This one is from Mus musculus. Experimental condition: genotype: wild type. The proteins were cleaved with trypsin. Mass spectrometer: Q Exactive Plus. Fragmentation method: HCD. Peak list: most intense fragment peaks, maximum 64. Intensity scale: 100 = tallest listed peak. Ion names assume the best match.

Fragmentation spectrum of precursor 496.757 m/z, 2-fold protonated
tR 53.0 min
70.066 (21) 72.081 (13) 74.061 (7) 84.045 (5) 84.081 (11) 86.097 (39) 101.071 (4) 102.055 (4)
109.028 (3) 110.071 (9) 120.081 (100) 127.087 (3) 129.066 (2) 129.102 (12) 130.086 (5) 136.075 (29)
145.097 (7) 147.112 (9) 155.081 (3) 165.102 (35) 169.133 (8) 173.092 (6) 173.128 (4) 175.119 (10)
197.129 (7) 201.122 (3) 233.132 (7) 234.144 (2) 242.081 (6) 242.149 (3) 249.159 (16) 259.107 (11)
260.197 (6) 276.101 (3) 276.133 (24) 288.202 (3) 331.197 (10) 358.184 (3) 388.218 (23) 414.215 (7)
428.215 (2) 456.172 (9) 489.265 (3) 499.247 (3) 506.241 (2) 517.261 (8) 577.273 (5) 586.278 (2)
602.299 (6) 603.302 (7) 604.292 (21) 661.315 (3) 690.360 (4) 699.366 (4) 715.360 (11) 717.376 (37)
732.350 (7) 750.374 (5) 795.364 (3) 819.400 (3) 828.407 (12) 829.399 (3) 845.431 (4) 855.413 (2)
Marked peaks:
147.112: y1
234.144: y2
331.197: y3
388.218: y4
517.261: y5
604.292: y6
717.376: y7
845.431: y8
276.133: b2
129.102: y1-H2O
130.086: y1-NH3
499.247: y5-H2O
586.278: y6-H2O
699.366: y7-H2O
828.407: y8-NH3
414.215: y8-H2O++
259.107: b2-NH3
127.087: int GP-CO
155.081: int GP
173.128: int LS-CO
201.122: int LS
242.149: int QL
70.066: Imm-P
84.045: Imm-E-H2O
84.081: Imm-K-NH3
86.097: Imm-L/I
101.071: Imm-Q
102.055: Imm-E
120.081: Imm-F
Rank 1: FQLSEGPSK (prob. 0.99)
Modified residues: none
Calculated mass: 991.4975 Da
Matched intensity: 61%
Backbone bonds with an ion: 8 of 8
Organism: Mus musculus
Precursor neutral mass: 991.499 Da
Stretches of unproven order: none